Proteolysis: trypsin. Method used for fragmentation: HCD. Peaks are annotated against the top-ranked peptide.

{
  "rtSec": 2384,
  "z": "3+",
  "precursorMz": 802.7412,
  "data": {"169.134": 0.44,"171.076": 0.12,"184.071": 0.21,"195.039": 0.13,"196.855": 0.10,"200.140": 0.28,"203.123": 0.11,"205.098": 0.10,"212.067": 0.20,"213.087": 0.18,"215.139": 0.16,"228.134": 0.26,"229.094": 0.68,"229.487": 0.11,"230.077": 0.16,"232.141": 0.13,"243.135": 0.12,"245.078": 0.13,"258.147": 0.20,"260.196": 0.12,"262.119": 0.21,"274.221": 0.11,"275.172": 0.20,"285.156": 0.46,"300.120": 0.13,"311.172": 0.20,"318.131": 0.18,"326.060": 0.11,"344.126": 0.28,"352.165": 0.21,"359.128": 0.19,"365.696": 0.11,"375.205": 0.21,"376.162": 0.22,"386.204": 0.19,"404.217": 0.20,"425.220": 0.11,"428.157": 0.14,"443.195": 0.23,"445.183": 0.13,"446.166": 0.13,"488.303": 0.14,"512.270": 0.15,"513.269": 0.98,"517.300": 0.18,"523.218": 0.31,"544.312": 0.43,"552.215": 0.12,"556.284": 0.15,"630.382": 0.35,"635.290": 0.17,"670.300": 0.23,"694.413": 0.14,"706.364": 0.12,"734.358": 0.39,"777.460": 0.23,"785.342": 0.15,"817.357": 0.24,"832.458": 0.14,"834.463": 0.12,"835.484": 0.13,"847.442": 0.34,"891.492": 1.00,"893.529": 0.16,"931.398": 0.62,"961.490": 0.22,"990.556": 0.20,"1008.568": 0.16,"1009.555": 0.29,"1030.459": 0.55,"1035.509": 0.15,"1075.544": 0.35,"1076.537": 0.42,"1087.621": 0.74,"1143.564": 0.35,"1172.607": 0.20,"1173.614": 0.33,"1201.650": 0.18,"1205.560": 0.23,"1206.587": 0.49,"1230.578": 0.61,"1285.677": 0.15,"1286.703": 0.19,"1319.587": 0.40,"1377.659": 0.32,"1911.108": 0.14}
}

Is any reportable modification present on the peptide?
None to report.

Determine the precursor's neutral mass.
2405.202 Da = 3 × (m/z − 1.00728).

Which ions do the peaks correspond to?
y2 +QK 275.172
y3 +E 404.217
y4 +L 517.300
y5 +L 630.382
y6 +F 777.460
y7 +N 891.492
y8 +V 990.556
y9 +P 1087.621
y9++ 544.312
y10 +N 1201.650
b5 635.290
b6 +V 734.358
b7 +I 847.442
b8 +N 961.490
b10 +DE 1205.560
b11 +N 1319.587
y2-NH3 258.147
y3-H2O 386.204
a6 706.364
NPV internal 311.172
PDM internal 344.126
NFL internal 375.205
PDMV internal 443.195
PDMVI internal 556.284

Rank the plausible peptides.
{"KYPDMVINDENPVNFLLEQK": 0.99}
Looks chimeric with: NNFSLVNFFSC[Carbamidomethyl]EK [z=2] - b2 229.094, b3 376.162, y4 523.218, y6 817.357, y7 931.398, y11 1377.659